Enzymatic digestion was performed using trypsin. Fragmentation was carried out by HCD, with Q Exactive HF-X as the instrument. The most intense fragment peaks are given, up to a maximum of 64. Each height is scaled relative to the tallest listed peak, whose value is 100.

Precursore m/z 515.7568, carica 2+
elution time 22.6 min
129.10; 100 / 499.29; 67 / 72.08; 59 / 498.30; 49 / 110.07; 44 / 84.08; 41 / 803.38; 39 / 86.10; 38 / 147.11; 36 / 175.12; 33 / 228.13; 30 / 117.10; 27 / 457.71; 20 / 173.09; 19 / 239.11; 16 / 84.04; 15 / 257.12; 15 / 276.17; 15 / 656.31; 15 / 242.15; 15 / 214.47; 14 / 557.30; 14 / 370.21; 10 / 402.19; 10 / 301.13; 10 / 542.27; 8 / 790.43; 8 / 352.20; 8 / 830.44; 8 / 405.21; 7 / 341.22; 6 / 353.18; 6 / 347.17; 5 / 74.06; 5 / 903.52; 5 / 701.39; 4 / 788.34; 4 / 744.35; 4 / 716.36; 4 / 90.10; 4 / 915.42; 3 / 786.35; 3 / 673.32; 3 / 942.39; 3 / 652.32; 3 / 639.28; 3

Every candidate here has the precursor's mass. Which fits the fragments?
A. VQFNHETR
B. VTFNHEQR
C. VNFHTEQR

Candidate A. Looking at matched b and y ions, we get 8 for A, 1 for B and 1 for C.

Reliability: confident, 99%
Peak labels: 72.08 -> immonium V, 74.06 -> immonium T, 84.04 -> immonium E-H2O, 110.07 -> immonium H, 175.12 -> y1, 228.13 -> b2, 276.17 -> y2, 402.19 -> y6^2, 405.21 -> y3, 457.71 -> y7-NH3^2, 542.27 -> y4, 639.28 -> y5-NH3, 656.31 -> y5, 786.35 -> y6-NH3, 803.38 -> y6